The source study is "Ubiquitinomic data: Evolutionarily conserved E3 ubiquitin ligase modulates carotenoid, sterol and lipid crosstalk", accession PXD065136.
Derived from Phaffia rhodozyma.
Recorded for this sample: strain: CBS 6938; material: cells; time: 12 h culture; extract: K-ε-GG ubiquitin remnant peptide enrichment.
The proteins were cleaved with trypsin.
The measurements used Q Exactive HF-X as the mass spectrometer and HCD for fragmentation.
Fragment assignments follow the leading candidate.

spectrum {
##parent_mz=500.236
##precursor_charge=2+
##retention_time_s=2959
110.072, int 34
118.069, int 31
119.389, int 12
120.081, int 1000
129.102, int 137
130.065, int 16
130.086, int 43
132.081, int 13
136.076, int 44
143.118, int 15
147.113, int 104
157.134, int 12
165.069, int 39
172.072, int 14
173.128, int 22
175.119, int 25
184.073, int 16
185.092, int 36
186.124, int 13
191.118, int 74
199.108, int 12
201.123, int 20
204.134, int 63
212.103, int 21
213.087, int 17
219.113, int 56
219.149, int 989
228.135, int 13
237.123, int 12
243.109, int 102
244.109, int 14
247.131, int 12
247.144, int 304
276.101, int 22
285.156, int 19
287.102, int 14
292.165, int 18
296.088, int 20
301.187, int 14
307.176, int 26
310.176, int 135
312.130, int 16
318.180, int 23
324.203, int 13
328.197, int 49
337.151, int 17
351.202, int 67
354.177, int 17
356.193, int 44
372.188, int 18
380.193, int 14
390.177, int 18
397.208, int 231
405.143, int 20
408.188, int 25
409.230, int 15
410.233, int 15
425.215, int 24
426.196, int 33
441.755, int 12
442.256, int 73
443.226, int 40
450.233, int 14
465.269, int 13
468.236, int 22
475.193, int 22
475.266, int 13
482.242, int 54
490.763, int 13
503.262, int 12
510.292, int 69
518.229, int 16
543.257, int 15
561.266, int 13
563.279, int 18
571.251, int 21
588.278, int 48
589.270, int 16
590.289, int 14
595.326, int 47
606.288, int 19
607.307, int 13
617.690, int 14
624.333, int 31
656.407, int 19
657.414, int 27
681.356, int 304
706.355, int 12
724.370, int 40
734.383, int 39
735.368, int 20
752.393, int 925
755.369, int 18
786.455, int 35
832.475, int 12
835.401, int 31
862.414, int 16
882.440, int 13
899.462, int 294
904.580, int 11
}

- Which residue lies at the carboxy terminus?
  Residue: lysine (K).

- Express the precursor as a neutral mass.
  Evaluating 2 × (m/z − 1.00728) gives 998.457 Da.

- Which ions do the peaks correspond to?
  147.113 (y1 +K) | 204.134 (y2 +G) | 351.202 (y3 +F) | 482.242 (y4 +M) | 595.326 (y5 +L) | 724.370 (y6 +E) | 276.101 (b2 +M[Oxidation]Q) | 405.143 (b3 +E) | 518.229 (b4 +L) | 129.102 (y1-H2O) | 130.086 (y1-NH3) | 186.124 (y2-H2O) | 706.355 (y6-H2O) | 354.177 (y6-NH3^2) | 835.401 (y7-NH3) | 212.103 (b2-CH4SO) | 468.236 (prec-CH4SO^2) | 120.081 (imm. F)

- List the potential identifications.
  M[Oxidation]QELMFGK
Match probability: 99%
Probable second peptide in the scan: VFAGNLSYK, 2+, precursor 499.77. Ions: 247.144 (b2) | 310.176 (y2) | 318.180 (b3) | 397.208 (y3) | 510.292 (y4) | 624.333 (y5) | 681.356 (y6) | 752.393 (y7) | 899.462 (y8)